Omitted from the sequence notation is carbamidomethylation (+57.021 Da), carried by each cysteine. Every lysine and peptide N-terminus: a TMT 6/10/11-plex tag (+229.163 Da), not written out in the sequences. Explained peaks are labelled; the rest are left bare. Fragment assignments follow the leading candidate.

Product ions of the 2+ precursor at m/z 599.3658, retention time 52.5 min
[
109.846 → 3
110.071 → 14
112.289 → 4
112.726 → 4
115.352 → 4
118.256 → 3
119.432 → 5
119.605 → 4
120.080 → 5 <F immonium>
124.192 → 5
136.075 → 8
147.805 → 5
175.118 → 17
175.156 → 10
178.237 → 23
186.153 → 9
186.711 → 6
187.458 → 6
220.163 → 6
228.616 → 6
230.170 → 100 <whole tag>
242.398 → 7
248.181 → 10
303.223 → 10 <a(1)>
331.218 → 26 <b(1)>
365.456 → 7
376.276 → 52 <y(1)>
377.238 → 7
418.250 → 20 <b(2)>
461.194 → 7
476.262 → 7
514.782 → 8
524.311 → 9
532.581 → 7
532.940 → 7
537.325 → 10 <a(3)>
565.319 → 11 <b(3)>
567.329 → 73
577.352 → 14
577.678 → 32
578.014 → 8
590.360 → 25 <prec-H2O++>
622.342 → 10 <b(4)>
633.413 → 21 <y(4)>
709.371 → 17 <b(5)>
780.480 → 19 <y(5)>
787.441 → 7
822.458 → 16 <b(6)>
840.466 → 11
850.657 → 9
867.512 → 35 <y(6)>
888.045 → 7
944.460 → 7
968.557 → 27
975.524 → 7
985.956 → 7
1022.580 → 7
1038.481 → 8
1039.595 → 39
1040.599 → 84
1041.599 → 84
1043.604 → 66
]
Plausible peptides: {"TSFGSLK": "almost certain"}
Monoisotopic mass: 1196.7171 Da
Precursor error: -0.0 ppm
Bonds covered: 6 of 6
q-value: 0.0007
Protein match: NADH dehydrogenase [ubiquinone] flavoprotein 1, mitochondrial (NDUFV1, A0ABI7YUI9)
Residues: 30-36
Measured neutral mass: 1196.717 Da
Residues whose order the peaks leave open: none

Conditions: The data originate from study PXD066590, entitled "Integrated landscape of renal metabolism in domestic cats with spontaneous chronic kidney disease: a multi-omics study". Organism of origin: Felis catus. Conditions of this sample: material: kidney medulla. The protein sample was treated with trypsin for digestion. Mass spectrometer used: Orbitrap Fusion Lumos.